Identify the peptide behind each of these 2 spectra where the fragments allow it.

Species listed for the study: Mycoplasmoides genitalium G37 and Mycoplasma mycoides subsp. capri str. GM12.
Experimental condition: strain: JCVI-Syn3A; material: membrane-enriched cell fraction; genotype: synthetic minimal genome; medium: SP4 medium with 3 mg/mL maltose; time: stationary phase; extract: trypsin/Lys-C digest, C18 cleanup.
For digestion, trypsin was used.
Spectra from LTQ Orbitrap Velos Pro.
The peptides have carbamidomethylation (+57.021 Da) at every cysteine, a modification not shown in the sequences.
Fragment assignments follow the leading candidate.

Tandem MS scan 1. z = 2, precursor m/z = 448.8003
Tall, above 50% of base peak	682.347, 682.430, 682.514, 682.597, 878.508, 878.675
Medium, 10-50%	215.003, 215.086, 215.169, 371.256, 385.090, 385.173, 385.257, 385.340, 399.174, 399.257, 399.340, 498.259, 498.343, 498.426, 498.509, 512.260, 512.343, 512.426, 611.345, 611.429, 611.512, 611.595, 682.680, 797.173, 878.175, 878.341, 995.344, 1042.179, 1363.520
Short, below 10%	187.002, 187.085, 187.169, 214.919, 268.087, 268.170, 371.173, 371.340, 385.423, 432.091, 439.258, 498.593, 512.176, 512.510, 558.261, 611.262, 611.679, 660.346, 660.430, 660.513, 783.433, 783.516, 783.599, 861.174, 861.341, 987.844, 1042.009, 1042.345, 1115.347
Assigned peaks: 385.26 -> y3+ | 498.34 -> y4+ | 611.43 -> y5+ | 783.52 -> y7+ | 399.26 -> b4+ | 512.34 -> b5+ | 268.17 -> b3-H2O+
Proposed peptide: ITAILPLR, 90%
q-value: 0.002
Source protein: DNA topoisomerase (ATP-hydrolyzing) (gyrA, A0AAE2EHM6)

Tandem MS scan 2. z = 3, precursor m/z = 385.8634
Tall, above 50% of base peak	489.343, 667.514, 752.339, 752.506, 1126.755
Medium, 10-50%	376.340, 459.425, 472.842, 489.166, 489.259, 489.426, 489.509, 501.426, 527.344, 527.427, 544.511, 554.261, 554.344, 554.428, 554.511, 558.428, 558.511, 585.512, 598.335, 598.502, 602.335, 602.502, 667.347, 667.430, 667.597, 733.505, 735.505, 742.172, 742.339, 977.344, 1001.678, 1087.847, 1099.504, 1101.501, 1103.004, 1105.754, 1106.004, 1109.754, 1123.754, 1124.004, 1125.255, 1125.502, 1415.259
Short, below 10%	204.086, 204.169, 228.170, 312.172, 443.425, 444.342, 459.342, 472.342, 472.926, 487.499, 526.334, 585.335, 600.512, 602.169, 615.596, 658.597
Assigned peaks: 489.26 -> y4+ | 602.34 -> y5+ | 554.26 -> b5+ | 667.35 -> b6+
Proposed peptide: DHTTVINAER, 40% / other, 60%